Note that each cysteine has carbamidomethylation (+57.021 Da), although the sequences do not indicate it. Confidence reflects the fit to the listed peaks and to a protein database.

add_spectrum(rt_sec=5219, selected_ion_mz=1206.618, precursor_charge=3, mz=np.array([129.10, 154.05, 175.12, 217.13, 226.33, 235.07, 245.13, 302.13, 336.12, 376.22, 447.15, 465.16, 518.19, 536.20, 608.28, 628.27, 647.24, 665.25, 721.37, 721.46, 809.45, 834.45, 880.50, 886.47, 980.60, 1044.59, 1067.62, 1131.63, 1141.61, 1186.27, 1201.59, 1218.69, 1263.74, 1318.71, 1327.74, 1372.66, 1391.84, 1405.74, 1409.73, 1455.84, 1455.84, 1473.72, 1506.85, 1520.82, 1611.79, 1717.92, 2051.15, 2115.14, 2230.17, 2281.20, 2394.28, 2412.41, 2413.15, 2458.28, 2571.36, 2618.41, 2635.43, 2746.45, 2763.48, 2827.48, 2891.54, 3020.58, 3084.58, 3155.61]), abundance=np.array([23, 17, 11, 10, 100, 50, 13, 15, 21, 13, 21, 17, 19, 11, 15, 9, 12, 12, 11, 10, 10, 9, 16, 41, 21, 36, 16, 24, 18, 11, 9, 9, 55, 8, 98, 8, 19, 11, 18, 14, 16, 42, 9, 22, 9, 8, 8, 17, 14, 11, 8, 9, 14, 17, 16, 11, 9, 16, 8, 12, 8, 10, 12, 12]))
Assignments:
y3+	376.22
y8+	886.47
b8+	880.50
b12+	1218.69
b15+	1520.82
Putative IDs:
  LGQRPLSQPAGISTNPFMTGSSAFASKPPTTNPFL: uncertain, 60%
Precursor neutral mass: 3616.832 Da

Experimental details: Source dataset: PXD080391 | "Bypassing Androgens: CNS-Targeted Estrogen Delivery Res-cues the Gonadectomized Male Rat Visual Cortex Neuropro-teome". Sample organism: Rattus norvegicus. Visual cortex homogenized in 8 M urea, reduced, alkylated, trypsin digested, C18 cleanup; nanoLC on PepMap Neo C18 with Orbitrap Exploris 480, positive mode, DDA (90 min gradient) and DIA (60 min, variable 8 m/z windows). Conditions of this sample: strain: Brown Norway; material: visual cortex. Digestion of the proteins employed trypsin. The spectra were recorded on Orbitrap Exploris 480.